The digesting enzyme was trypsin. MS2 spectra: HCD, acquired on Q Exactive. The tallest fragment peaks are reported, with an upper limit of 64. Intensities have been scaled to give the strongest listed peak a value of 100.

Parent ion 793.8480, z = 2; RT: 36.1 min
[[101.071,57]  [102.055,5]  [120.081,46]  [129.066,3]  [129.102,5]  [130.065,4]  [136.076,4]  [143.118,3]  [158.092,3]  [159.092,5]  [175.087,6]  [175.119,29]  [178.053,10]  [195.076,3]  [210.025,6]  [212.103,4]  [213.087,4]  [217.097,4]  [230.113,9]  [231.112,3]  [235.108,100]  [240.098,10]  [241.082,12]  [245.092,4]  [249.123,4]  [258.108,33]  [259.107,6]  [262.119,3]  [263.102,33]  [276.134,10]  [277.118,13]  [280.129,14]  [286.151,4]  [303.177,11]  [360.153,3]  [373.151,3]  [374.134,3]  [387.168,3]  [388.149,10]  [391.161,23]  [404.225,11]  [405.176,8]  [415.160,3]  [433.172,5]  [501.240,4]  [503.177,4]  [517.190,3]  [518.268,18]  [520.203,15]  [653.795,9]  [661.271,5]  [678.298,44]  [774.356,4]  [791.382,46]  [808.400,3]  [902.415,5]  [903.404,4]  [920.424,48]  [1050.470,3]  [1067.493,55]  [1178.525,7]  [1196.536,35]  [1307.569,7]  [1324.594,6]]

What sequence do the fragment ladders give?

The 2+ precursor ion, m/z 793.8480, has neutral mass 1585.681 Da.

y series | from C-terminus | start H2O + H+ (19.018):
y1 175.119: +156.101 = R
y2 303.177: +128.058 = Q
y3 404.225: +101.048 = T
y4 518.268: +114.043 = N
y5 678.298: +160.030 = C(+57.02)
y6 791.382: +113.084 = L/I
y7 920.424: +129.042 = E
y8 1067.493: +147.069 = F
y9 1196.536: +129.043 = E
y10 1324.594: +128.058 = Q
From the last y ion up to MH+: 262.09 = perhaps D + F, or M + M (order unknown)

With a proton (1.007) as the starting point, the b ladder from the N-terminus reads:
b2 263.102: +262.095 = perhaps D + F, or M + M (order unknown)
b3 391.161: +128.059 = Q
b4 520.203: +129.042 = E

Sequence with mass gaps: <262.095>QEFELC[Carbamidomethyl]NTQR. L stands for leucine or isoleucine, which have the same mass.

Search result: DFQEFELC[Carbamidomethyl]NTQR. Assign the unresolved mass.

Gap 262.095 -> DF (262.095)
Total: 1585.683 Da calculated, 1585.681 Da from the precursor.

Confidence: firm
Peak labels:
* 235.108 = a2
* 101.071 = immonium Q
* 1067.493 = y8
* 920.424 = y7
* 120.081 = immonium F
* 791.382 = y6
* 678.298 = y5
* 1196.536 = y9
* 263.102 = b2
* 258.108 = int QE
* 175.119 = y1
* 391.161 = b3
* 518.268 = y4
* 520.203 = b4
* 277.118 = int EF
* 303.177 = y2
* 404.225 = y3
* 276.134 = int FQ
* 240.098 = int QE-H2O
* 230.113 = int TQ
* 653.795 = y10-H2O++
* 405.176 = int FQE
* 1307.569 = y10-NH3
* 1178.525 = y9-H2O
* 259.107 = int EF-H2O
* 1324.594 = y10
* 902.415 = y7-H2O
* 661.271 = y5-NH3
* 102.055 = immonium E
* 245.092 = b2-H2O
* 286.151 = y2-NH3
* 501.240 = y4-NH3
* 249.123 = int EF-CO
* 212.103 = int TQ-H2O
* 774.356 = y6-NH3
* 503.177 = b4-NH3
* 903.404 = y7-NH3
* 373.151 = b3-H2O
* 1050.470 = y8-NH3
* 158.092 = y1-NH3
* 374.134 = b3-NH3
* 387.168 = int FQE-H2O